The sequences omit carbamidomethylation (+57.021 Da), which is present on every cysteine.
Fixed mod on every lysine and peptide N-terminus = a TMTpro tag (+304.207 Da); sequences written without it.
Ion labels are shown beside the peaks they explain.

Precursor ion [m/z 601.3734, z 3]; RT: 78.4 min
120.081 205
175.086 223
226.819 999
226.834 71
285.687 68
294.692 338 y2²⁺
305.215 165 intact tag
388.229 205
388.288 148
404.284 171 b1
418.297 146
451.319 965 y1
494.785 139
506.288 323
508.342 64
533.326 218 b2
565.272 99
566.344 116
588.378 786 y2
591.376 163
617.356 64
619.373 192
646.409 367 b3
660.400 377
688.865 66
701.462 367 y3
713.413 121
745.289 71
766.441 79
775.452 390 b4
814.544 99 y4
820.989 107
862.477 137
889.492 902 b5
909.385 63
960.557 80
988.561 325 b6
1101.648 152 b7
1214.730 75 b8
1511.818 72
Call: VELENVLLHK - confident
Elemental formula: C70[13C]14H142N16[15N]4O22
Monoisotopic mass: 1801.0959 Da
Matched intensity: 55%
Bonds covered: 9 of 9
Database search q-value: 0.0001

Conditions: enzyme=trypsin. These spectra were measured on Orbitrap Fusion Lumos.